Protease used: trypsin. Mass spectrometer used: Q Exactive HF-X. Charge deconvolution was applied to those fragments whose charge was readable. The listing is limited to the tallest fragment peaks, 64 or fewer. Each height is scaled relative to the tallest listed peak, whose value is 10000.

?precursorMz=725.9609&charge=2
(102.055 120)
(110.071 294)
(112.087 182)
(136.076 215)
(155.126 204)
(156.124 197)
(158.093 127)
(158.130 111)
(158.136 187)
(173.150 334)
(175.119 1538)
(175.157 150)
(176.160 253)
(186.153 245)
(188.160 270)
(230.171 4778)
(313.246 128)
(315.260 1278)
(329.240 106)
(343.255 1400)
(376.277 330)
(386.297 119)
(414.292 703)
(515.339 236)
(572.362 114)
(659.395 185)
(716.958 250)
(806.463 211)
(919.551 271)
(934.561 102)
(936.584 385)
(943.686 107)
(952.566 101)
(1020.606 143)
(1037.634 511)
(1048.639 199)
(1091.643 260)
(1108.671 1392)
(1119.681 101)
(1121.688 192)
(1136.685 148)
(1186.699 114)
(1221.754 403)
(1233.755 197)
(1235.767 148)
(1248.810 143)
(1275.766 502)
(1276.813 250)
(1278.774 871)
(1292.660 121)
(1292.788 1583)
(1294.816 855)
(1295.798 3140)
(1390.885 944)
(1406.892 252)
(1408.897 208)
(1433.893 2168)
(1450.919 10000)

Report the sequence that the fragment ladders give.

Given a precursor m/z of 725.9609 and a charge of 2+, the neutral mass equals 1449.907 Da.

With water plus a proton (19.018) as the starting point, the y ladder from the C-terminus reads:
y1 175.119: +156.101 = R
y? 936.584: +761.465 = a gap that this step does not resolve
y? 1037.634: +101.050 = T
y? 1108.671: +71.037 = A
Step from the final y ion to the whole peptide (MH+): 342.24 = L/I with the terminal +229.16

b ladder as read from the N-terminus, with a proton (1.007) as the base:
b1 343.255: +342.248 = L/I with the terminal +229.16
b2 414.292: +71.037 = A
b3 515.339: +101.047 = T
b4 572.362: +57.023 = G
b5 659.395: +87.033 = S
b6 806.463: +147.068 = F
b7 919.551: +113.088 = L/I
b8 1276.813: +357.262 = K(+229.16)
From the last b ion to the whole peptide (MH+ - H2O): 156.09 = R

The matched peptide reads (+229.16)-IATGSFLK(+229.16)R and has a calculated mass of 1449.907 Da. The ladders do not distinguish L from I.

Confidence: 0.99
Annotation: 112.087: imm R-NH3, 158.093: y1-NH3, 175.119: y1, 230.171: cleaved tag, 315.260: a1, 343.255: b1, 386.297: a2, 414.292: b2, 515.339: b3, 572.362: b4, 659.395: b5, 716.958: p-H2O++, 806.463: b6, 919.551: b7, 936.584: y6, 1020.606: y7-NH3, 1037.634: y7, 1091.643: y8-NH3, 1108.671: y8, 1248.810: a8, 1276.813: b8, 1450.919: p